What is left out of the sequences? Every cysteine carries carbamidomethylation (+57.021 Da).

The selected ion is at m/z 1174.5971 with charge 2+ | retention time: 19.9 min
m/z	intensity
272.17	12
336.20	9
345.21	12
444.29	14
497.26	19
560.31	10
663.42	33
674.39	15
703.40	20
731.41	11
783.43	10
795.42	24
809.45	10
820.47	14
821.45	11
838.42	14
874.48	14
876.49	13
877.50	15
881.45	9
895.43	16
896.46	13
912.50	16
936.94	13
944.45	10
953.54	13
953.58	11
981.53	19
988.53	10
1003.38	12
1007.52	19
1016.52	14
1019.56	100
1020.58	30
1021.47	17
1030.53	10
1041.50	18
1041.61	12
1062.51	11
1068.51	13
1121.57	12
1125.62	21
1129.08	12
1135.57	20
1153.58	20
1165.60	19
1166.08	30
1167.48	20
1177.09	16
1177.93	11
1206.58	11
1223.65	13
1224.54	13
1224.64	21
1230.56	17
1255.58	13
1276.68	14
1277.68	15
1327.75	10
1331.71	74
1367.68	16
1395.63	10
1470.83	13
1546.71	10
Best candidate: LLYAVNTHCHADHITGTGVLR (high, 90%)
Modified residues: only the fixed ones | Elemental formula: C102H162N32O30S | Precursor error: -2.5 ppm | Share of listed intensity explained: 16% | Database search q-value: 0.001 | Protein: Persulfide dioxygenase ETHE1, mitochondrial (Ethe1, Q9DCM0) | Position in protein: 72-92 | Species: Mus musculus | Order not shown by the fragments: L1-A4, V5-N6, T7-H8, H10-D12, H13-I14, T15-T17, G18-R21
Peaks accounted for: y4 (444.29) | y7 +TGT (703.40) | y9 +HI (953.54) | y12 +HAD (1276.68) | y17 2+ (944.45) | b6 (674.39) | b8 +TH (912.50) | b12 (1395.63) | precursor-H2O 2+ (1165.60) | precursor-NH3 2+ (1166.08) | y12 13C (1277.68)

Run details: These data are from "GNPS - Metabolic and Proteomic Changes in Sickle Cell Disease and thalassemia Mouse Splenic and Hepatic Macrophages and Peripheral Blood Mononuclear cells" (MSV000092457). Source species: Mus musculus. enzyme=trypsin. Source instrument: timsTOF Pro 2.